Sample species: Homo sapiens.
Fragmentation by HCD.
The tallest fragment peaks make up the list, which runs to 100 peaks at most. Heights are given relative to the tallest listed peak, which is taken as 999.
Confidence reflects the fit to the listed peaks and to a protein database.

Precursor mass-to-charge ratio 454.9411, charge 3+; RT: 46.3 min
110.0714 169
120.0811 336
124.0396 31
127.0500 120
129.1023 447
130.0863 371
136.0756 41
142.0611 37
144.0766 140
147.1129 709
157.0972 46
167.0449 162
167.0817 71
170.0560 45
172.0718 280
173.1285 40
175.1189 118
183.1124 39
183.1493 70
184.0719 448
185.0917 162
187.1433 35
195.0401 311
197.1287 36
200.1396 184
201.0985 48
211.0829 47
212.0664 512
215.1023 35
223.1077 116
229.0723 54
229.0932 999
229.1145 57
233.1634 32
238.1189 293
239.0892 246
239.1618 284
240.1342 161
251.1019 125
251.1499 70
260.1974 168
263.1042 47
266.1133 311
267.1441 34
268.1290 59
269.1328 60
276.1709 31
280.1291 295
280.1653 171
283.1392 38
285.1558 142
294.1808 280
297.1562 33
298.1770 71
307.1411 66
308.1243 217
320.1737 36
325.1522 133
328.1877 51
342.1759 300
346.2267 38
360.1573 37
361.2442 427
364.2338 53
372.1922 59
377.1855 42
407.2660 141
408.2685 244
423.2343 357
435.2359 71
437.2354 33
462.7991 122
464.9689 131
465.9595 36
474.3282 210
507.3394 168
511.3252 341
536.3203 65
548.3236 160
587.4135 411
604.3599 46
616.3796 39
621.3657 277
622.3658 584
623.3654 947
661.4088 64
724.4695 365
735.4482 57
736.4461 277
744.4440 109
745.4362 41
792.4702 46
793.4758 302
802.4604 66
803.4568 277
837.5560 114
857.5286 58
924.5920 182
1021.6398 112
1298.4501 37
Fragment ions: y1 at 147.1129, y2 at 260.1974, y3 at 361.2442, y4 at 474.3282, y5 at 587.4135, y6 at 724.4695, y7 at 837.5560, y8 at 924.5920, y8(2+) at 462.7991, y9 at 1021.6398, y9(2+) at 511.3252, b2 at 229.0932, b3 at 342.1759, y1-18 at 129.1023, y1-17 at 130.0863, y11-17(2+) at 616.3796, b2-18 at 211.0829, b2-17 at 212.0664, b3-17 at 325.1522, a2 at 201.0985, internal LPS-18 at 280.1653, internal LPS at 298.1770, internal LHL at 364.2338, internal PSLH at 435.2359, imm(H) at 110.0714
Likeliest peptide: NNLPSLHLITIK
Certainty: 99%
Elemental formula: C62H107N17O17; Monoisotopic mass: 1361.8031 Da; Precursor error: -1.2 ppm; Explained intensity: 38%; Bonds covered: 10 of 11; Order not fixed by the main ion series: none